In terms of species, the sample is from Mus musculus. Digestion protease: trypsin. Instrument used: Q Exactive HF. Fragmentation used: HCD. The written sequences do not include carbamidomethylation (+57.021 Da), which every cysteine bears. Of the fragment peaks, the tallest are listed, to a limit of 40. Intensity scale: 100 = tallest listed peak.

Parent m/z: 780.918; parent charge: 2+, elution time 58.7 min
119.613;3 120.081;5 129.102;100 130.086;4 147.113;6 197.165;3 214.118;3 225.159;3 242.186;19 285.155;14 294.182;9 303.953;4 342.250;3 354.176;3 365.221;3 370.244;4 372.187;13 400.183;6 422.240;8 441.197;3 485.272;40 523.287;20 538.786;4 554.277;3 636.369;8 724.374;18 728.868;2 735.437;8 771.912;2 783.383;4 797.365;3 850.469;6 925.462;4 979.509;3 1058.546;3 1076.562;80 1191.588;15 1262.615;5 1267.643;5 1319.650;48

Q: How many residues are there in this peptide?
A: 15 residues.

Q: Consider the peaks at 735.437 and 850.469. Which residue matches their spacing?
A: The step is 115.032; aspartate (D) has residue mass 115.027 and matches it.

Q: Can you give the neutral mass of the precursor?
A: 1559.821 Da; that is (m/z − 1.00728) times 2.

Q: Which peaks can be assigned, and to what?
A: {"147.11": "y1 +K", "294.18": "y2 +F", "365.22": "y3 +A", "422.24": "y4 +G", "523.29": "y5 +T", "636.37": "y6 +I", "735.44": "y7 +V", "850.47": "y8 +D", "979.51": "y9 +E", "1076.56": "y10 +P", "538.79": "y10 2+", "1191.59": "y11 +D", "1262.62": "y12 +A", "1319.65": "y13 +G", "724.37": "y14 2+ +K", "242.19": "b2 +LK", "370.24": "b4 +GA", "485.27": "b5 +D", "925.46": "b9", "1267.64": "b13", "129.10": "y1-H2O", "130.09": "y1-NH3", "1058.55": "y10-H2O", "225.16": "b2-NH3", "342.25": "a4", "771.91": "prec-H2O 2+", "372.19": "internal KGAD", "441.20": "internal PEDV", "120.08": "imm F"}

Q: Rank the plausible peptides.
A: LKGADPEDVITGAFK
Probability correct: 99%
Alternatives: none close

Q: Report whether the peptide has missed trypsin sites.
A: The peptide has 1, after K2.

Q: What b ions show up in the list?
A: b2, b4, b5, b9 and b13.

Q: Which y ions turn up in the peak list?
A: y1, y2, y3, y4, y5, y6, y7, y8, y9, y10, y11, y12, y13 and y14.

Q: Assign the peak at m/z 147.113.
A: Peak at m/z 147.113, assigned y1: the last residue (K), charge 1+.